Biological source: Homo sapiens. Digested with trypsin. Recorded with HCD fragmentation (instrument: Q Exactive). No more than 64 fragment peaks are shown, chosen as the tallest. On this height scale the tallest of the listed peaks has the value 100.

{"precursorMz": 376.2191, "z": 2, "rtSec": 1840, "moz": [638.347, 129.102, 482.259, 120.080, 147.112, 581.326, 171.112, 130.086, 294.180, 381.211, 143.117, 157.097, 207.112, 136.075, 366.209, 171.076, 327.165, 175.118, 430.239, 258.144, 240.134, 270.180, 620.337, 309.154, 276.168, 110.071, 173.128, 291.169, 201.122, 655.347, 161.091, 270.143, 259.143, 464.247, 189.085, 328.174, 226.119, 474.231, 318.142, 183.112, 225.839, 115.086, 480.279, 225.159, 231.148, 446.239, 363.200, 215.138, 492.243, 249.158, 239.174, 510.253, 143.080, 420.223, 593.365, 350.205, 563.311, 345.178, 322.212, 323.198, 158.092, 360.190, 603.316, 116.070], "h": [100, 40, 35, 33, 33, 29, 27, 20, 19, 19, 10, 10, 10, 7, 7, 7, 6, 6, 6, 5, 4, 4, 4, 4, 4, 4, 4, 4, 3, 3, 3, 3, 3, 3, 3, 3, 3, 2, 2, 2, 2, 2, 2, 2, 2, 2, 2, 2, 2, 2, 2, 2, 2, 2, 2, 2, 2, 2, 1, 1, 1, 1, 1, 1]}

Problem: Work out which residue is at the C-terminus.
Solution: Lysine (K).

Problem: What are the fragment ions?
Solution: 147.112 is y1 +K, 294.180 is y2 +F, 381.211 is y3 +S, 482.259 is y4 +T, 581.326 is y5 +V, 291.169 is y5^2, 638.347 is y6 +G, 171.112 is b2 +LG, 270.180 is b3 +V, 129.102 is y1-18, 130.086 is y1-17, 276.168 is y2-18, 363.200 is y3-18, 464.247 is y4-18, 563.311 is y5-18, 620.337 is y6-18, 143.117 is a2, 157.097 is int(GV), 161.091 is int(TS-28), 171.076 is int(TS-18), 173.128 is int(VT-28), 183.112 is int(VT-18), 189.085 is int(TS), 201.122 is int(VT), 240.134 is int(GVT-18), 258.144 is int(GVT), 120.080 is imm F

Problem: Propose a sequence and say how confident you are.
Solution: LGVTSFK
Probability: 0.99
Lower-ranked matches: -